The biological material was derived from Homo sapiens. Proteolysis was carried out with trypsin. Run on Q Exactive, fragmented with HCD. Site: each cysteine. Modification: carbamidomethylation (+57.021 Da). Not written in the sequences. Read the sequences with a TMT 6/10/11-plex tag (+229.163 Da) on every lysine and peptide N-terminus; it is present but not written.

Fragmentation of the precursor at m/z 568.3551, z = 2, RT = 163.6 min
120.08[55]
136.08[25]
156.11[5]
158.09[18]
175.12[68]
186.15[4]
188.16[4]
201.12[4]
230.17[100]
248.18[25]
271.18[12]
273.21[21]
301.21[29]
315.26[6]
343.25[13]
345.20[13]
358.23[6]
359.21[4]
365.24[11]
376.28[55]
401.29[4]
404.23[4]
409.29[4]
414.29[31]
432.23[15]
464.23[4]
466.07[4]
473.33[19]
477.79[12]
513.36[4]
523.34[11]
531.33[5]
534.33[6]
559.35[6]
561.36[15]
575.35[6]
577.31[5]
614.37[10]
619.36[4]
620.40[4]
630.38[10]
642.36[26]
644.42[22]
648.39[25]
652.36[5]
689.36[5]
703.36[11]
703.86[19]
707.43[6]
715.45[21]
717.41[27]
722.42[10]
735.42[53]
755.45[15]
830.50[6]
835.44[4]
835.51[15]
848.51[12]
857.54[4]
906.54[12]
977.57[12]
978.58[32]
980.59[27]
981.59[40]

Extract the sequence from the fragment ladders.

The precursor at m/z 568.3551, charge 2+, has a neutral mass of 1134.696 Da.

Beginning at water plus a proton (19.018), read the y ions from the C-terminus:
y1 175.12: +156.10 = R
y3 401.29: +226.17 = a gap consistent with L/I + L/I
y5 575.35: +174.06 = a gap consistent with S + S
y6 722.42: +147.07 = F
y7 835.51: +113.09 = L/I
Last y ion to whole peptide (MH+): 300.19 = A with the terminal +229.16

b series read N-terminus first; origin at a proton (1.007):
b1 301.21: +300.20 = A with the terminal +229.16
b2 414.29: +113.08 = L/I
b3 561.36: +147.07 = F
b4 648.39: +87.03 = S
b5 735.42: +87.03 = S
b6 848.51: +113.09 = L/I
What is left from the last b ion to MH+ less water: 269.18 = a gap consistent with L/I + R

From b 848.51, y 175.12 and the neutral mass: 113.08 = L/I

The sequence assigned to this spectrum is ALFSSLLR, and its computed mass is 1134.696 Da. Caveat: nothing in these steps tells L from I.

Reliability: 0.99
Peak assignments:
| m/z | ion |
|---|---|
| 120.08 | immonium F |
| 158.09 | y1-NH3 |
| 175.12 | y1 |
| 230.17 | whole tag |
| 271.18 | y2-NH3 |
| 273.21 | a1 |
| 301.21 | b1 |
| 401.29 | y3 |
| 414.29 | b2 |
| 559.35 | precursor-H2O^2+ |
| 561.36 | b3 |
| 575.35 | y5 |
| 620.40 | a4 |
| 630.38 | b4-H2O |
| 648.39 | b4 |
| 707.43 | a5 |
| 717.41 | b5-H2O |
| 722.42 | y6 |
| 735.42 | b5 |
| 830.50 | b6-H2O |
| 835.51 | y7 |
| 848.51 | b6 |